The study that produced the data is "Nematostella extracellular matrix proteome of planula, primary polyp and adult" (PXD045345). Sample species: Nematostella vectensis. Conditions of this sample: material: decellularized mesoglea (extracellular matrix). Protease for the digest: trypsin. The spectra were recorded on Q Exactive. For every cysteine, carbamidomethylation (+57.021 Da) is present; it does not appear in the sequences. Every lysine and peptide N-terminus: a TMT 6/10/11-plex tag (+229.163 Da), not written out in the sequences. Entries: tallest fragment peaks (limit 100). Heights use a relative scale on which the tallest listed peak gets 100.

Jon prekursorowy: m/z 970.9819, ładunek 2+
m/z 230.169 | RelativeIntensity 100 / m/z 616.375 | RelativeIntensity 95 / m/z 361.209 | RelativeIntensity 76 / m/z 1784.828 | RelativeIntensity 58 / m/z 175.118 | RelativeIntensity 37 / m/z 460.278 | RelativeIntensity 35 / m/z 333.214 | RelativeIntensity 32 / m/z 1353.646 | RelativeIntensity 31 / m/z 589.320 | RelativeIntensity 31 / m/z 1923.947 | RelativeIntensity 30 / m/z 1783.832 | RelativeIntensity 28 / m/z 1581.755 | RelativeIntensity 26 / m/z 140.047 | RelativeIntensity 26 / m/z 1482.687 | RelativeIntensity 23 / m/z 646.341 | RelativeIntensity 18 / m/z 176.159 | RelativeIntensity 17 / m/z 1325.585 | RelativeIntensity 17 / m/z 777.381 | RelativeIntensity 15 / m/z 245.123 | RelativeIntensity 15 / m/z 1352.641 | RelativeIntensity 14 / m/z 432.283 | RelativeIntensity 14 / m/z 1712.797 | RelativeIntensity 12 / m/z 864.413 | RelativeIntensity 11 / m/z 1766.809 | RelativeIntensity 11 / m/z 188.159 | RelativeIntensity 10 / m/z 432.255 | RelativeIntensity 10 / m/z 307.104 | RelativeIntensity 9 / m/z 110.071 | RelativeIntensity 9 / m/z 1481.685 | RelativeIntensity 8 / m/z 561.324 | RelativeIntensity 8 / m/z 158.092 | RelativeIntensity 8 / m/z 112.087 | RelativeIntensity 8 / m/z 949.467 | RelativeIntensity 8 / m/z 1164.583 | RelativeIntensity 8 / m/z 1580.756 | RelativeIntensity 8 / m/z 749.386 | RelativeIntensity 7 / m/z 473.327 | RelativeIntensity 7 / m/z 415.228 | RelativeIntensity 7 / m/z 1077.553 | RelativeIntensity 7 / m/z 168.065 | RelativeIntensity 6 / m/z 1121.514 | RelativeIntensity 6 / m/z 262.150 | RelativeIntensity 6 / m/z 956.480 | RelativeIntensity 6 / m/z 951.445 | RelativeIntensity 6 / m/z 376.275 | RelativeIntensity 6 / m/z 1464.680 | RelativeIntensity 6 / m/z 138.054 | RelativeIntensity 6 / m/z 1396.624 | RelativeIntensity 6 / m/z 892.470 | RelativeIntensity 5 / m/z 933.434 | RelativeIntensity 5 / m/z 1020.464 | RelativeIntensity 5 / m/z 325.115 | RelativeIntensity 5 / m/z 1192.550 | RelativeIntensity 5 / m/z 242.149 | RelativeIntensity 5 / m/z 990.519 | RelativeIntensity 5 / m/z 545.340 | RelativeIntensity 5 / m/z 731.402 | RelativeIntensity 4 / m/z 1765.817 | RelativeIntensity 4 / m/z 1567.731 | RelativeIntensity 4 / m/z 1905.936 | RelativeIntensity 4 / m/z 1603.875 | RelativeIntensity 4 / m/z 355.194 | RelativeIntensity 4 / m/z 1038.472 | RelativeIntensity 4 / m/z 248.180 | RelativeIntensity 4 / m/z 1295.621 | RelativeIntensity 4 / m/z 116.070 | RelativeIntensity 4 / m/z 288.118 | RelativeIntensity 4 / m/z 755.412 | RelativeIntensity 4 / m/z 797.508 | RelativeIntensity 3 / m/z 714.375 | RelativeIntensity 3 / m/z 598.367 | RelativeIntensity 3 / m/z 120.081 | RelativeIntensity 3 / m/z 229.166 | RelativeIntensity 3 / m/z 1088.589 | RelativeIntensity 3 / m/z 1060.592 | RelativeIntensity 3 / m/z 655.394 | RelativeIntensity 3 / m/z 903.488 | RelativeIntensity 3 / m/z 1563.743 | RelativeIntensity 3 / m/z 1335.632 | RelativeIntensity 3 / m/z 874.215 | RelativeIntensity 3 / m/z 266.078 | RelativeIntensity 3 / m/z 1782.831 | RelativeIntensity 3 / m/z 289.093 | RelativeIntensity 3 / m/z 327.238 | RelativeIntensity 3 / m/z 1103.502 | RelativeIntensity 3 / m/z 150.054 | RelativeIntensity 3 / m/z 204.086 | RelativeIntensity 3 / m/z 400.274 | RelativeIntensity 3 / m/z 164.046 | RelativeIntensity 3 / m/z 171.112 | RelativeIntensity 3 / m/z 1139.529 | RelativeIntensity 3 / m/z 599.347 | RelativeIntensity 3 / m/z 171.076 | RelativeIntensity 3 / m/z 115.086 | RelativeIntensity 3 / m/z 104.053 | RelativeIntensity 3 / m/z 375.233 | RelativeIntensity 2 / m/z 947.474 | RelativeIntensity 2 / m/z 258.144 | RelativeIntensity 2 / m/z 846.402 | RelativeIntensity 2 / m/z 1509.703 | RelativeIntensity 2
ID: MVEGMSSSTADALGLSR
Conf.: 0.99
Modified residues: only the fixed ones
Precursor mass error: -2.8 ppm
Explained intensity: 61%
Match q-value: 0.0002
Peak labels:
imm(M): 104.053
imm(R-NH3): 112.087
y1-NH3: 158.092
internal LG: 171.112
y1: 175.118
whole tag: 230.169
internal ALG: 242.149
y2-NH3: 245.123
internal GLS: 258.144
y2: 262.150
internal TAD: 288.118
a1: 333.214
b1: 361.209
y3: 375.233
y4-NH3: 415.228
y4: 432.255
a2: 432.283
b2: 460.278
y5: 545.340
a3: 561.324
b3: 589.320
y6-H2O: 598.367
y6-NH3: 599.347
y6: 616.375
b4: 646.341
y7-NH3: 714.375
y7: 731.402
a5: 749.386
b5: 777.381
b6-H2O: 846.402
b6: 864.413
y9: 903.488
b7-H2O: 933.434
b7: 951.445
y10: 990.519
b8-H2O: 1020.464
b8: 1038.472
y11: 1077.553
b9-H2O: 1121.514
b9: 1139.529
y12: 1164.583
b10-H2O: 1192.550
y13: 1295.621
b11: 1325.585
y14: 1352.641
b12: 1396.624
y15: 1481.685
b13: 1509.703
y16: 1580.756